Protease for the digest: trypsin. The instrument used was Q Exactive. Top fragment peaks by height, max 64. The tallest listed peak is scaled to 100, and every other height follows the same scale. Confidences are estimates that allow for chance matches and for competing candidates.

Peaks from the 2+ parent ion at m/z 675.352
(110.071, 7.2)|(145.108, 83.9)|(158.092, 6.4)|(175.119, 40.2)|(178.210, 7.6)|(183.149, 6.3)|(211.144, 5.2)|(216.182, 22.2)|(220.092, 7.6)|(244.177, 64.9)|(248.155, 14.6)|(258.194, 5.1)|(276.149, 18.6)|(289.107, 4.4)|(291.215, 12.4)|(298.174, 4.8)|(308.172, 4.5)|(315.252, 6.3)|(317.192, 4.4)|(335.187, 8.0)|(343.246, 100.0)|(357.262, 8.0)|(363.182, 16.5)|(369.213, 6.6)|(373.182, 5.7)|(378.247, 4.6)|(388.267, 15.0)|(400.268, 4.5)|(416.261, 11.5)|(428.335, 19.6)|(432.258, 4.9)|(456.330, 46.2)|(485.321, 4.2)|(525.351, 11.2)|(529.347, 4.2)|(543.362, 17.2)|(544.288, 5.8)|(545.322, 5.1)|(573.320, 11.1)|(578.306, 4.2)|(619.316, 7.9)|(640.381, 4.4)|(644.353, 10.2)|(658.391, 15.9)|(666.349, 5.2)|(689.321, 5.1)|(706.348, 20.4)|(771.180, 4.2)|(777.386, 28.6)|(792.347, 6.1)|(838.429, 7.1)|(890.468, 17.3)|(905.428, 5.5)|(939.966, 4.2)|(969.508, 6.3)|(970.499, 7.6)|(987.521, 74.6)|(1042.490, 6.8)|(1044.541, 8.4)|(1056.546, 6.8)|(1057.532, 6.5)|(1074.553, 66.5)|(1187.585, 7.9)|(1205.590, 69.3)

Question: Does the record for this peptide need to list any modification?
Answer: The answer is yes: an iTRAQ 4-plex tag on the N-terminus.

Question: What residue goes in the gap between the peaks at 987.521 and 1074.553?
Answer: Between the peaks lies a gap of 87.032, matching serine (S), for which the residue mass is 87.032.

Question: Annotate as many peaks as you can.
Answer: 175.119 is y1; 619.316 is y5; 706.348 is y6; 777.386 is y7; 890.468 is y8; 987.521 is y9; 1074.553 is y10; 276.149 is b1; 363.182 is b2; 573.320 is b4; 644.353 is b5; 158.092 is y1-NH3; 373.182 is y3-NH3; 689.321 is y6-NH3; 969.508 is y9-H2O; 970.499 is y9-NH3; 1056.546 is y10-H2O; 1057.532 is y10-NH3; 248.155 is a1; 335.187 is a2; 545.322 is a4; 666.349 is parent-H2O^2; 298.174 is int. SPL; 369.213 is int. SPLA; 145.108 is tag ion

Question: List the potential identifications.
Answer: [+144.1021]-MSPLASTQSQR (confident)

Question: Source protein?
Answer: Endonuclease domain-containing 1 protein (Endod1, Q8C522), residues 302 to 312.

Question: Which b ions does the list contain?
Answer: b1, b2, b4 and b5.